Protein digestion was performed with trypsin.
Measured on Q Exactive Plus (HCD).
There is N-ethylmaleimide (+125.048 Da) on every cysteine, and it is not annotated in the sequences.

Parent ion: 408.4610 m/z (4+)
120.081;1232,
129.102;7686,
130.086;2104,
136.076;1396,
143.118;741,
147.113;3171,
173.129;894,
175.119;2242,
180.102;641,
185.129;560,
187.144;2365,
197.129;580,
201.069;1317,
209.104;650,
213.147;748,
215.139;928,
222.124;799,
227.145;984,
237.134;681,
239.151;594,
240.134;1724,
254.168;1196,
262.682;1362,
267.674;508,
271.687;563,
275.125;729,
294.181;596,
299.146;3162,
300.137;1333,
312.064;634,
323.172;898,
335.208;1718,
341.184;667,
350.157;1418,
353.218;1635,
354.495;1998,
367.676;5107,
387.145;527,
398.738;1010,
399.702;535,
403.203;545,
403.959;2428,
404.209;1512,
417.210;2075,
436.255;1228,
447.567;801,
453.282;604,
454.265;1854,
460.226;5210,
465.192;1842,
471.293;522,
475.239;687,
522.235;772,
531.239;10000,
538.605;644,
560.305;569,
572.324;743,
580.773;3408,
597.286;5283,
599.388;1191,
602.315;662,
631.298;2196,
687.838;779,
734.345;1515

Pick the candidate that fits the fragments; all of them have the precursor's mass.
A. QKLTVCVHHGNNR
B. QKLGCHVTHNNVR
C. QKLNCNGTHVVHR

A
How many b and y ions does each candidate match? 14 for A, 3 for B and 3 for C.

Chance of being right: 99%
Fragment annotation:
531.239	y8^2+
597.286	y5
460.226	y4
367.676	y6^2+
580.773	y9^2+
299.146	y5^2+
403.959	precursor-H2O^4+
187.144	int(LT-CO)
175.119	y1
631.298	y10^2+
417.210	y7^2+
354.495	y8^3+
454.265	b4-NH3
465.192	int(CVH)
240.134	b2-NH3
353.218	b3-NH3
734.345	y6
404.209	precursor-NH3^4+
120.081	b2-H2O^2+
227.145	b4-H2O^2+
215.139	int(LT)
687.838	y11^2+
275.125	int(HH)
237.134	int(VH)
453.282	b4-H2O
239.151	b2-H2O
197.129	int(LT-H2O)
403.203	y3
471.293	b4